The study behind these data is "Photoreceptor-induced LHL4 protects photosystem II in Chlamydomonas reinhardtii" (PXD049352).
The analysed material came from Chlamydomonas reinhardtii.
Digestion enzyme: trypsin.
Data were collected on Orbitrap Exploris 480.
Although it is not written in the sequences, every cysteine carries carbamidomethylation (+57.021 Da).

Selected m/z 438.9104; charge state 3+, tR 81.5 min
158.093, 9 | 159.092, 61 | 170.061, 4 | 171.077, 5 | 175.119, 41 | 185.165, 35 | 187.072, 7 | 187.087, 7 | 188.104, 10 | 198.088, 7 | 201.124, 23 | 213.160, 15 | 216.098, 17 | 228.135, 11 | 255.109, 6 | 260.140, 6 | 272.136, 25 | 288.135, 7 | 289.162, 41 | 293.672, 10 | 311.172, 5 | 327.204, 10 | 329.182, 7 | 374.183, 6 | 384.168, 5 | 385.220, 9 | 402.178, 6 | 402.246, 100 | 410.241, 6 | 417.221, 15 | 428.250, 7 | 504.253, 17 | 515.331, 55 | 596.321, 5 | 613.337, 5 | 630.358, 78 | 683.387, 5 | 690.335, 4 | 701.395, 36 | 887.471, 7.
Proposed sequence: VLNTWADIINR [confident]
Chemical formula: C59H95N17O17
Mass error: +0.1 ppm
Backbone bonds with an ion: 9 of 10
Source protein: Photosystem II protein D1 (psbA, P07753)
Protein positions: 313-323
Taxon: Chlamydomonas reinhardtii
Precursor neutral mass: 1313.709 Da
Peak annotations:
- 158.093: y1-NH3
- 159.092: immonium W
- 175.119: y1
- 185.165: a2
- 187.072: int(AD)
- 188.104: int(NT-CO)
- 198.088: int(NT-H2O)
- 213.160: b2
- 216.098: int(NT)
- 228.135: int(LN)
- 260.140: int(TW-CO)
- 272.136: y2-NH3
- 288.135: int(TW)
- 289.162: y2
- 311.172: int(LNT-H2O)
- 327.204: b3
- 329.182: int(LNT)
- 384.168: int(NTW-H2O)
- 385.220: y3-NH3
- 402.178: int(NTW)
- 402.246: y3
- 410.241: b4-H2O
- 428.250: b4
- 515.331: y4
- 596.321: b5-H2O
- 613.337: y5-NH3
- 630.358: y5
- 683.387: y6-H2O
- 701.395: y6
- 887.471: y7